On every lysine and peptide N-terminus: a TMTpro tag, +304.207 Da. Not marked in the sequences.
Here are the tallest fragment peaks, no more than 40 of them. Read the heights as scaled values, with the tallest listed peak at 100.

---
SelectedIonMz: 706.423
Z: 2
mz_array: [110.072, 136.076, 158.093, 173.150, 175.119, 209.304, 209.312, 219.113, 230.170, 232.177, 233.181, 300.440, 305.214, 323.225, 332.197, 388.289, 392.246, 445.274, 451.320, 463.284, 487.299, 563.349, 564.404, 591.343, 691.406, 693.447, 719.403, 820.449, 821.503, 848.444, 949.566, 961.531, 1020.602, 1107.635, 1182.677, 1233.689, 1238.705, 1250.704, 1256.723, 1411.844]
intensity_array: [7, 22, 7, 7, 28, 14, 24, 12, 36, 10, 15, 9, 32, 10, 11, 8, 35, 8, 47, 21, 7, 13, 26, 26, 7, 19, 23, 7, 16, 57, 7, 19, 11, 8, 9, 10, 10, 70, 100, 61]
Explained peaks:
mz,ion
451.320,y1
564.404,y2
693.447,y3
821.503,y4
949.566,y5
1020.602,y6
392.246,b1
463.284,b2
591.343,b3
719.403,b4
848.444,b5
961.531,b6
445.274,b2-H2O
563.349,a3
691.406,a4
820.449,a5
1411.844,p
305.214,whole tag
What it could be:
* SAQQELK | 0.99
Mods: only the fixed ones | Elemental formula: C49[13C]14H108N12[15N]4O19 | Share of listed intensity explained: 50% | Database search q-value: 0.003 | Order not shown by the fragments: none

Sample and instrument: organism=Homo sapiens. Digestion was done with trypsin. The peptides were measured on Q Exactive HF-X. Multiply charged fragments may be listed at their singly charged m/z, since the data were charge-deconvoluted.